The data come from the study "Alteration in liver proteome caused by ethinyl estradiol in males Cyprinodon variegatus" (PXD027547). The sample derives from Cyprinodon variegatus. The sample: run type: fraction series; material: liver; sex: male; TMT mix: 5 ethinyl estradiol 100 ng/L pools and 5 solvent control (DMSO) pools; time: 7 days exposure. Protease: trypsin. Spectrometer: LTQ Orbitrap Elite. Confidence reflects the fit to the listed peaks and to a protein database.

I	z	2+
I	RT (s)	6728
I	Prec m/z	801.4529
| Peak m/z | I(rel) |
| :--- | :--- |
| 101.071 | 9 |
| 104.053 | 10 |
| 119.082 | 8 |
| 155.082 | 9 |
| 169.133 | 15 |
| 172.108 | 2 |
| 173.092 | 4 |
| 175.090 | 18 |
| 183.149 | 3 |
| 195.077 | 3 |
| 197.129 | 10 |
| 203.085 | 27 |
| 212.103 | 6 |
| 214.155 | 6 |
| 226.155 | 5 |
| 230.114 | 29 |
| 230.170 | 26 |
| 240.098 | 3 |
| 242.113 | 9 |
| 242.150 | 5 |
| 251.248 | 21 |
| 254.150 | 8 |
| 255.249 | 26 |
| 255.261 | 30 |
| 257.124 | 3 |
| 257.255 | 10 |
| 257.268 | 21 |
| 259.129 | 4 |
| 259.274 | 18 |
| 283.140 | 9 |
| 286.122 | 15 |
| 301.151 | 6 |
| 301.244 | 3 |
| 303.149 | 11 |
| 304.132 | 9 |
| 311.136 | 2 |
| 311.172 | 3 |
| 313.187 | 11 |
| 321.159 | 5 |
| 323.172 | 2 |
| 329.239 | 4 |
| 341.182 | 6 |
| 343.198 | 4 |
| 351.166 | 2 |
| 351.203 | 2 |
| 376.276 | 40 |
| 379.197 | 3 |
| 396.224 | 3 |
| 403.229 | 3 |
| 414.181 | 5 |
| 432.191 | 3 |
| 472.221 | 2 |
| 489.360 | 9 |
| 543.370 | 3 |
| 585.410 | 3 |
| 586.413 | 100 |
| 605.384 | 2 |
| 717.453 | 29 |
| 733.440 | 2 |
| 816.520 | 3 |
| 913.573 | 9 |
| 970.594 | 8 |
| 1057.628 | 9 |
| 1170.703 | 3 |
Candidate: MATQLSGPVMPIK(tmt) - 99%
Modified residues: a TMT 6/10/11-plex tag on K13
Calculated mass: 1600.8884 Da
Mass error: +1.8 ppm
Explained intensity: 67%
Bonds covered: 11 of 12
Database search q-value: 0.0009
Neutral mass: 1600.891 Da
Annotated peaks: y1 +K(tmt) = 376.276, y2 +I = 489.360, y3 +P = 586.413, y4 +M = 717.453, y5 +V = 816.520, y6 +P = 913.573, y7 +G = 970.594, y8 +S = 1057.628, y9 +L = 1170.703, b2 +MA = 203.085, b3 +T = 304.132, b4 +Q = 432.191, b3-H2O = 286.122, b4-H2O = 414.181, a2 = 175.090, int GP = 155.082, int PV-CO = 169.133, int AT = 173.092, int PV = 197.129, int TQ-H2O = 212.103, int QL-CO = 214.155, int TQ = 230.114, int SGP = 242.113, int QL = 242.150, int GPV = 254.150, int ATQ-H2O = 283.140, int ATQ = 301.151, int SGPV = 341.182, int TQL = 343.198, immonium Q = 101.071, immonium M = 104.053, whole tag = 230.170